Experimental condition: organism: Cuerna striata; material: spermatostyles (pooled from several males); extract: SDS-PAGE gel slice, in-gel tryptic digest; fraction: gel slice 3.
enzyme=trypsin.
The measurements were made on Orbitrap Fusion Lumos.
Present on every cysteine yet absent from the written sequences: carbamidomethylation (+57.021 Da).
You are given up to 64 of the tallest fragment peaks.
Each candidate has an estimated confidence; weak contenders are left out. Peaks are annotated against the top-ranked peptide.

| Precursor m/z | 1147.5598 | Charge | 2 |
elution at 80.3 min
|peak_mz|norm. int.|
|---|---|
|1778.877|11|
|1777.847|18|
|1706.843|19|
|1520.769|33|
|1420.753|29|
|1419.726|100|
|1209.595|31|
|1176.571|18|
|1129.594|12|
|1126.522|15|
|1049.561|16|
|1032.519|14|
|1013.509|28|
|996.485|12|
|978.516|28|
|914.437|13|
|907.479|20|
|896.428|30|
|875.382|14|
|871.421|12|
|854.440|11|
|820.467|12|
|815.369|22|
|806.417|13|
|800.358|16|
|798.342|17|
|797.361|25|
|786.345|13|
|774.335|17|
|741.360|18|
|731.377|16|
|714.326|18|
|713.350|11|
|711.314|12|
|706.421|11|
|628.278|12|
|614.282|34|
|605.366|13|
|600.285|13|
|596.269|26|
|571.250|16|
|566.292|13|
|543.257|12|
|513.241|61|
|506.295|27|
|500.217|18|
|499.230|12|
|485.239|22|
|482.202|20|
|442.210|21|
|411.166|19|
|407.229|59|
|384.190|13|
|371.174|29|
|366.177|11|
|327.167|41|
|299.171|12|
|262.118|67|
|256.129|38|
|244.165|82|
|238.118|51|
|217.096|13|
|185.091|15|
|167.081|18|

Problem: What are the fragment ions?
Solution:
- 244.17: y2 +PK
- 407.23: y3 +Y
- 506.30: y4 +V
- 605.37: y5 +V
- 706.42: y6 +T
- 820.47: y7 +N
- 907.48: y8 +S
- 978.52: y9 +A
- 1049.56: y10 +A
- 1209.60: y11 +C
- 1419.73: y13 +PL
- 1520.77: y14 +T
- 1706.84: y16 +GE
- 1777.85: y17 +A
- 262.12: b2 +FN
- 774.34: b8
- 875.38: b9 +T
- 1032.52: y10-NH3
- 499.23: b5-H2O
- 500.22: b5-NH3
- 571.25: b6-NH3
- 628.28: b7-NH3
- 167.08: PS-H2O internal
- 185.09: PS internal
- 238.12: PSA-H2O internal
- 256.13: PSA internal
- 327.17: PSAA internal
- 371.17: PLC internal
- 384.19: PSAAG internal
- 442.21: PLCA internal

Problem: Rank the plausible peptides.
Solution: FNPSAAGETPLCAASNTVVYPK 0.99

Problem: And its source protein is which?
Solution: Spaetzle domain-containing protein (g.32872, A0A1B6FB50, Cuerna arida), residues 108 to 129 (other genes whose proteins hold it: 1).

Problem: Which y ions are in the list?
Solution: y2, y3, y4, y5, y6, y7, y8, y9, y10, y11, y13, y14, y16 and y17.